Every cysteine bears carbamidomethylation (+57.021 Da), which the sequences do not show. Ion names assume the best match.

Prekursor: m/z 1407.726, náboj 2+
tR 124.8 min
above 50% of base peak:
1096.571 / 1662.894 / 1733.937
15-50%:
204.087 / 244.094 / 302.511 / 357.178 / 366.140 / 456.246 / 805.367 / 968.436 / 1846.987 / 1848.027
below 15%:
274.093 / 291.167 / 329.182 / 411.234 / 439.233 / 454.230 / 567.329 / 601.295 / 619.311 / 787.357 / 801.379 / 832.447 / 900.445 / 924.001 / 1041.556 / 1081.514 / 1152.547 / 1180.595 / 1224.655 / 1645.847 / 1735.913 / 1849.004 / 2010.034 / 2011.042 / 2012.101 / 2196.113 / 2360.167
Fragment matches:
- 291.17: y3 +GSK
- 454.23: y4 +Y
- 601.30: y5 +F
- 801.38: y7 +AE
- 900.45: y8 +V
- 1096.57: y10 +PV
- 1224.66: y11 +K
- 1662.89: y15
- 1733.94: y16 +A
- 1846.99: y17 +L
- 924.00: y17++
- 2010.03: y18 +Y
- 2196.11: y20 +DA
- 244.09: b3 +DAG
- 357.18: b4 +L
- 456.25: b5 +V
- 619.31: b6 +Y
- 805.37: b8 +DA
- 968.44: b9 +Y
- 1081.51: b10 +L
- 1152.55: b11 +A
- 1645.85: y15-NH3
- 787.36: b8-H2O
- 329.18: a4
- 439.23: internal PNNL
- 567.33: internal PNNLK
- 2011.04: y18 isotope
Assignment: DAGLVYDAYLAPNNLKPVVAEFYGSK (99%)
Modified residues: none
Elemental formula: C131H196N30O39
Monoisotopic mass: 2813.4276 Da
Intensity explained: 78%
Backbone bonds with an ion: 15 of 25
Species: Homo sapiens
Measured neutral mass: 2813.437 Da
Residues whose order the peaks leave open: D1-G3, D7-A8, P12-L15, P17-V18, A20-E21, G24-K26

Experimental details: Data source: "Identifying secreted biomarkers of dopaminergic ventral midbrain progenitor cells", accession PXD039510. The sample was obtained from Homo sapiens. The sample: method: label-free LC-MS/MS, Q Exactive HF-X. Digest: trypsin. Peptides were fragmented with HCD.